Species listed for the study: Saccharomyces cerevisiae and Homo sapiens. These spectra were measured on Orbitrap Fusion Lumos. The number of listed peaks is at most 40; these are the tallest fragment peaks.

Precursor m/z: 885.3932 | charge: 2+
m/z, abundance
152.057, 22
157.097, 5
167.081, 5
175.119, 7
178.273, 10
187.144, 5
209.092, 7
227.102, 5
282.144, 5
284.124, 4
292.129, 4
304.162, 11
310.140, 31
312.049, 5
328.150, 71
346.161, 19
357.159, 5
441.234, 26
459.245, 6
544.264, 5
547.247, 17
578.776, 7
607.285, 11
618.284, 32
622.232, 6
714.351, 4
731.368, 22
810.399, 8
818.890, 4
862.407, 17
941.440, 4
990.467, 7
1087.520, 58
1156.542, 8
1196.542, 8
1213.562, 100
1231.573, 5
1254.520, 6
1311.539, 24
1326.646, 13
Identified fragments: y_1 at 175.119, y_2 at 304.162, y_4 at 547.247, y_5 at 618.284, y_6 at 731.368, y_7 at 862.407, y_8 at 990.467, y_9 at 1087.520, y_9(2+) at 544.264, y_10 at 1254.520, y_11 at 1311.539, b_3 at 346.161, b_4 at 459.245, y_10-H3PO4 at 1156.542, y_10-H3PO4(2+) at 578.776, y_11-H3PO4 at 1213.562, y_11-H3PO4(2+) at 607.285, y_12-H3PO4 at 1326.646, b_2-H2O at 227.102, b_3-H2O at 328.150, b_4-H2O at 441.234, b_8-H3PO4 at 810.399, b_9-H3PO4 at 941.440, internal PQM at 357.159
Rank 1: (+42.01)-TTTIGS(+79.97)PQMLANEER
Estimated probability: 0.99
Modified residues: acetylation on the N-terminus and phosphorylation on S6; Molecular formula: C69H117N20O30PS; Calculated monoisotopic mass: 1768.7703 Da; Precursor error: +0.9 ppm; Backbone bonds with an ion: 11 of 14; Order not fixed by the main ion series: T1-T3, N12-E13